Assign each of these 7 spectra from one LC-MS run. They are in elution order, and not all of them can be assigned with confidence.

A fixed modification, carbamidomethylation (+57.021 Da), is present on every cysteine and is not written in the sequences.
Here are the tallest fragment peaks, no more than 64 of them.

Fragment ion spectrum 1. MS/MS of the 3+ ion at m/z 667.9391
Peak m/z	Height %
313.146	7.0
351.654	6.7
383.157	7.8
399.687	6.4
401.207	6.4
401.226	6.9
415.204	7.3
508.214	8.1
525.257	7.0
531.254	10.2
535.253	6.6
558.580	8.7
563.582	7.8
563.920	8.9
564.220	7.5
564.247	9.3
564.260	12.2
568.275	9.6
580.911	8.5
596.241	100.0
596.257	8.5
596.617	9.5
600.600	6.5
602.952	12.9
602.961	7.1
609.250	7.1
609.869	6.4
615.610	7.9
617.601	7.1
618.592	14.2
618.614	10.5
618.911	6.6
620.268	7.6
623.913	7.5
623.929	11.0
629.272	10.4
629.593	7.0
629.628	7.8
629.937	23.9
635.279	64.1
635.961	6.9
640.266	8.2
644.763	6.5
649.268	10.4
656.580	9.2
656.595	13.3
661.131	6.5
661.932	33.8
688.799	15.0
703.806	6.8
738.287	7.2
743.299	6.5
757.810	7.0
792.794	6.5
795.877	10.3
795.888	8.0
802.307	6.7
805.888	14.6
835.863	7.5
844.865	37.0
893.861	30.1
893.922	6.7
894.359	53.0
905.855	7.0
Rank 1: NTPSQHSHS(+79.97)IQHS(+79.97)PER (75%) or NTPSQHS(+79.97)HSIQHS(+79.97)PER (15%) or other (10%)
Localization is not certain.
Protein match: Bcl-2-associated transcription factor 1 (BCLAF1, Q9NYF8) | Protein positions: 256-271 | Taxon: Homo sapiens
Peak annotations for the leading candidate: 401.207: y_3, 893.861: y_14 2+, 596.241: y_14 3+, 313.146: b_3, 649.268: b_11 2+, 508.214: y_8-H3PO4 2+, 620.268: y_10-H3PO4 2+, 688.799: y_11-H3PO4 2+, 844.865: y_14-H3PO4 2+, 383.157: b_4-NH3, 640.266: b_11-H2O 2+, 792.794: b_13-NH3 2+, 635.279: precursor-H3PO4 3+, 661.932: precursor-H2O 3+, 894.359: y_14 2+ M+1

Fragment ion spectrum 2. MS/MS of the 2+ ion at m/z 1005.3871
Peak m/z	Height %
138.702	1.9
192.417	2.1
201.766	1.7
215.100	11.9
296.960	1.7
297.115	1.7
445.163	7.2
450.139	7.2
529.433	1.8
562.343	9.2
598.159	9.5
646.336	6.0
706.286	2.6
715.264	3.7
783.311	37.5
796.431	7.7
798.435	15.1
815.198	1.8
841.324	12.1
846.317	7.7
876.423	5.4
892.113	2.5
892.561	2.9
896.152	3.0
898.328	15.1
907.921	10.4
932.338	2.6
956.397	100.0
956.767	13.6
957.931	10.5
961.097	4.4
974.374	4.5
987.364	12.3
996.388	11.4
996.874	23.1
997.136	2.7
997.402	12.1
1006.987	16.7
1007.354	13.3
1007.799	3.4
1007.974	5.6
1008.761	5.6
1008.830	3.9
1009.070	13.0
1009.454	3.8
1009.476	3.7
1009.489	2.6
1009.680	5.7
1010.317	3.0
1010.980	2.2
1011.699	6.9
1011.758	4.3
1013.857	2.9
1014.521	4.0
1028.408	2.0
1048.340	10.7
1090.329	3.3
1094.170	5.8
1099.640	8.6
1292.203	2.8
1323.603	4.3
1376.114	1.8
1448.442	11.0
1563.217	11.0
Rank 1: DVDDGSGS(+79.97)PHS(+79.97)PHQLSSK (70%) or DVDDGS(+79.97)GSPHS(+79.97)PHQLSSK (10%) or other (20%)
Localization is not certain.
Protein match: Serine/threonine-protein kinase WNK1 (WNK1, Q9H4A3) | Protein positions: 2022-2039 | Taxon: Homo sapiens
Peak annotations for the leading candidate: 796.431: y_7, 783.311: y_14 2+, 898.328: y_16 2+, 215.100: b_2, 445.163: b_4, 1448.442: b_13, 932.338: b_17 2+, 1323.603: y_12-H3PO4, 715.264: b_8-H3PO4, 956.397: precursor-H3PO4 2+, 996.388: precursor-H2O 2+, 996.874: precursor-NH3 2+

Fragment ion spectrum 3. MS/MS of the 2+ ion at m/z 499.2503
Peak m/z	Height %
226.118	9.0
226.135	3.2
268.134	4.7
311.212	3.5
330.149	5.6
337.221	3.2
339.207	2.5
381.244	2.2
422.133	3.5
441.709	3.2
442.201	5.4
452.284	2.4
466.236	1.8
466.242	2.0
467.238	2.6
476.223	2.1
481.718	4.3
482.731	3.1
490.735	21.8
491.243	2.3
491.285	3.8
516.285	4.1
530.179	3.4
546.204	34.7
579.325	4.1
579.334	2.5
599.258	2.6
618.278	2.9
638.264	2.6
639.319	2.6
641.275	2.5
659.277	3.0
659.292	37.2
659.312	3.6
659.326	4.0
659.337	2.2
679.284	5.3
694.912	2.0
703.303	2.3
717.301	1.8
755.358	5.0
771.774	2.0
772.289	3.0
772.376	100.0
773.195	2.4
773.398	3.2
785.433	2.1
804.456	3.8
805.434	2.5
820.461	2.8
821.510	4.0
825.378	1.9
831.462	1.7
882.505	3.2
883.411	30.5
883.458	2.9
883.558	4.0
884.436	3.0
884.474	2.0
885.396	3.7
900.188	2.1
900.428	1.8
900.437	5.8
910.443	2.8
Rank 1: PQIIY(+79.97)GAR (55%) or other (45%)
Peak annotations: 546.204: y_4, 659.292: y_5, 330.149: y_5 2+, 772.376: y_6, 900.437: y_7, 226.118: b_2, 339.207: b_3, 452.284: b_4, 755.358: y_6-NH3, 883.411: y_7-NH3, 442.201: y_7-NH3 2+, 311.212: a_3, 490.735: precursor-NH3 2+

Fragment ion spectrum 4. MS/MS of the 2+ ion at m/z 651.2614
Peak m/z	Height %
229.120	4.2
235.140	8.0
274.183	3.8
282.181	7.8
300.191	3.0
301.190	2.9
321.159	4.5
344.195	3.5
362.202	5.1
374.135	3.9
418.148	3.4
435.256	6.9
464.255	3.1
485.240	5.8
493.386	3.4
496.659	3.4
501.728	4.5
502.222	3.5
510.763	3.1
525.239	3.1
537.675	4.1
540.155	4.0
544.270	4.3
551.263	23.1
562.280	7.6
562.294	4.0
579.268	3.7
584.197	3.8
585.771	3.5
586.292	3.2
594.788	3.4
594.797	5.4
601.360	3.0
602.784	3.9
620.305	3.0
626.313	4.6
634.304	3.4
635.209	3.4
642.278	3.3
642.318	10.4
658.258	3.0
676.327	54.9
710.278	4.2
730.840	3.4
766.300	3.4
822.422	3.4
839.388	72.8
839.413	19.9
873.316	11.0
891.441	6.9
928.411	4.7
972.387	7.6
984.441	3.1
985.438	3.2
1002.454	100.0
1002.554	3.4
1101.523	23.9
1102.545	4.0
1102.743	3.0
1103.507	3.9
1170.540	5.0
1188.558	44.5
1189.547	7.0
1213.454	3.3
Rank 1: AEEVEYYY(+79.97)R (65%) or AEEVEY(+79.97)YYR (15%) or AEEVEYY(+79.97)YR (10%)
Localization is not certain.
Protein match: Kinesin light chain 2 (KLC2, Q9H0B6) | Protein positions: 340-348 | Taxon: Homo sapiens
Peak annotations for the leading candidate: 418.148: y_2, 873.316: y_5, 972.387: y_6, 1213.454: y_8-NH3
Probably mixed in: ISVYYNEATGGK/2 at m/z 651.32, with 300.191: b_3, 362.202: y_4, 562.280: y_6, 676.327: y_7, 839.388: y_8, 1002.454: y_9, 1101.523: y_10, 1188.558: y_11

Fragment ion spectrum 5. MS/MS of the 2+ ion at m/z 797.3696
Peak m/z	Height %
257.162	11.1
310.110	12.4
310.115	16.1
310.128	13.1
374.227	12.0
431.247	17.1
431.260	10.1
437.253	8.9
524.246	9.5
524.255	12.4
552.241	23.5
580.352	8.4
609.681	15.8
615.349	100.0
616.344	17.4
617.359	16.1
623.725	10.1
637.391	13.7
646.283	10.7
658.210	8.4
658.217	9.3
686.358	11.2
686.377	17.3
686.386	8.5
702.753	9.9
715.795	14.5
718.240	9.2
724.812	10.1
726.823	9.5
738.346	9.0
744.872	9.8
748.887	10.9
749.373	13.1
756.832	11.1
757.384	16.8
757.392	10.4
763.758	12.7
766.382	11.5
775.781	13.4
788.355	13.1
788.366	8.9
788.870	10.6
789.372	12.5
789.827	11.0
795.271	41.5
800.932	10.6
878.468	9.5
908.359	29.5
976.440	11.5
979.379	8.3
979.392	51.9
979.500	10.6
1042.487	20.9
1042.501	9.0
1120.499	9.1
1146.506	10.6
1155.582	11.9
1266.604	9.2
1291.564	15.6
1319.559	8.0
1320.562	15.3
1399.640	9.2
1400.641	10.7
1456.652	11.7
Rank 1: HGDEIY(+79.97)IAPSGVQK (99%)
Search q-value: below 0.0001 | Protein match: Methylthioribulose-1-phosphate dehydratase (APIP, Q96GX9) | Protein positions: 52-65 | Taxon: Homo sapiens | Stretches of unproven order: P9-S10, G11-V12, Q13-K14
Peak annotations: 431.260: y_4, 615.349: y_6, 686.386: y_7, 1042.501: y_9, 1155.582: y_10, 1399.640: y_12, 1456.652: y_13, 310.115: b_3, 552.241: b_5, 795.271: b_6, 908.359: b_7, 979.392: b_8, 1319.559: b_12, 257.162: y_2-H2O, 1266.604: y_11-H2O, 715.795: b_13-NH3 2+, 524.246: a_5, 1291.564: a_12, 788.366: precursor-H2O 2+, 788.870: precursor-NH3 2+, 789.372: precursor-NH3 2+ M+1, 1400.641: y_12 M+1

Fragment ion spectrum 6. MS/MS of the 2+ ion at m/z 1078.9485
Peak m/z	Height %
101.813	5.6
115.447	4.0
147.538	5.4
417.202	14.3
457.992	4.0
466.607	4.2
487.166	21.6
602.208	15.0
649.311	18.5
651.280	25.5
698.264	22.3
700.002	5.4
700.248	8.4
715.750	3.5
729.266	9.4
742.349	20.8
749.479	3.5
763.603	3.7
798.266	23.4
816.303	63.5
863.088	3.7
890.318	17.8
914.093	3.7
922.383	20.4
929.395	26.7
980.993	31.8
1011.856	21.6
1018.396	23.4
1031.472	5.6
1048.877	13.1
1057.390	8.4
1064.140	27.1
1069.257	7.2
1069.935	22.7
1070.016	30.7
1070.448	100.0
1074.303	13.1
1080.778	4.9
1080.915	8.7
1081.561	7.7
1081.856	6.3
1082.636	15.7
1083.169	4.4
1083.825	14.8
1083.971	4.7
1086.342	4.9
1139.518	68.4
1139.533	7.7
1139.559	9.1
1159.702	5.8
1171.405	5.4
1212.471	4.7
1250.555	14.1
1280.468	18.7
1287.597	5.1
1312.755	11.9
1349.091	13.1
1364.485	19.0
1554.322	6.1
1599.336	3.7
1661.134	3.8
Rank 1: LSDTTEY(+79.97)QPILSSY(+79.97)SHR (85%) or other (15%)
Protein match: Regulation of nuclear pre-mRNA domain-containing protein 2 (RPRD2, Q5VT52) | Protein positions: 863-879 | Taxon: Homo sapiens | Stretches of unproven order: L1-T4, T5-Y7, P9-I10, S13-R17
Peak annotations: 729.266: y_5, 816.303: y_6, 929.395: y_7, 1139.518: y_9, 417.202: b_4, 890.318: b_7, 1018.396: b_8, 1250.555: y_10-NH3, 1069.935: precursor-H2O 2+, 1070.448: precursor-NH3 2+

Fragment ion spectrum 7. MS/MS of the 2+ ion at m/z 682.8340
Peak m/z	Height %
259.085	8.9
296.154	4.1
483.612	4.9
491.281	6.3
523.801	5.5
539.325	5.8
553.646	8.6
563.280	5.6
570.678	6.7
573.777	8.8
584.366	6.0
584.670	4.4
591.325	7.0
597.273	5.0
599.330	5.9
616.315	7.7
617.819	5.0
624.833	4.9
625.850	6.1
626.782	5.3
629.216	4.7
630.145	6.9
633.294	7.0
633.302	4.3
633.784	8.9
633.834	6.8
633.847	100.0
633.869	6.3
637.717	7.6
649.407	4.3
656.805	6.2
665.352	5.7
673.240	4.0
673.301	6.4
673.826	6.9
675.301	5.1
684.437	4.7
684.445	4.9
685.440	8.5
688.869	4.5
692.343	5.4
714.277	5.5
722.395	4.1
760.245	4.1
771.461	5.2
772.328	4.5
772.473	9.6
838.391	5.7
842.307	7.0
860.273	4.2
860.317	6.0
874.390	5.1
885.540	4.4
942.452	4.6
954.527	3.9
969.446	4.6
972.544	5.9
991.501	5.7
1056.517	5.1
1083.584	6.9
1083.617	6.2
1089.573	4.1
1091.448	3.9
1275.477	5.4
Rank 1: S(+79.97)PQSNSPVLLSR (90%)
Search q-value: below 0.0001 | Protein match: Abasic site processing protein HMCES (HMCES, Q96FZ2) | Protein positions: 45-56 | Taxon: Homo sapiens | Stretches of unproven order: P2-Q3, S4-N5, P7-R12
Peak annotations: 684.437: y_6, 771.461: y_7, 972.544: y_9, 599.330: y_11 2+, 954.527: y_9-H2O, 1083.584: y_10-NH3, 860.317: b_8-NH3, 633.847: precursor-H3PO4 2+, 673.826: precursor-H2O 2+

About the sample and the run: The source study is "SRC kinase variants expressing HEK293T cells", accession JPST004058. Organism(s): Homo sapiens. The sample: strain: HEK293T; material: cell lysate; extract: TiO2 phosphopeptide enrichment. The proteins had been digested by trypsin.